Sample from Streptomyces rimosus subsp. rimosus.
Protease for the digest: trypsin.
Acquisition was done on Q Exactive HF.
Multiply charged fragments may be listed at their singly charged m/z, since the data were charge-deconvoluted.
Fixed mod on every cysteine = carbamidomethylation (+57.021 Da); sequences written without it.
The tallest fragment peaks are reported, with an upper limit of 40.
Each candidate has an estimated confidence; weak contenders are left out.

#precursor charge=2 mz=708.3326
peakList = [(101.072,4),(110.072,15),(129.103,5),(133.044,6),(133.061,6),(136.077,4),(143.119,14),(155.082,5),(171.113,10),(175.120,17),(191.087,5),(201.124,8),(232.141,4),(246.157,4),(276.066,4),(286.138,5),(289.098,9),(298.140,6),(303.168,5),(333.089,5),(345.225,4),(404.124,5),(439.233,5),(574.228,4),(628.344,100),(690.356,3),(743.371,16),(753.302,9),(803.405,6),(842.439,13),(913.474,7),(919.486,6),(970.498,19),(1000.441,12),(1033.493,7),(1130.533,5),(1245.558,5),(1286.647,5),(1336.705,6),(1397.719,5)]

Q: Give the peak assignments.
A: imm(C(cam)) at 133.044, a2 at 143.119, int(PG) at 155.082, b2 at 171.113, y1 at 175.120, y2 at 246.157, int(DC) at 276.066, b3 at 286.138, int(CGA) at 289.098, int(DCG) at 333.089, y3 at 345.225, int(DCGA) at 404.124, b6 at 574.228, y6 at 628.344, y7 at 743.371, y8 at 842.439, y9 at 913.474, y10 at 970.498, y11 at 1130.533, y12 at 1245.558

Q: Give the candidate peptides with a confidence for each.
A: GLDCGAVDPGEVAR, firm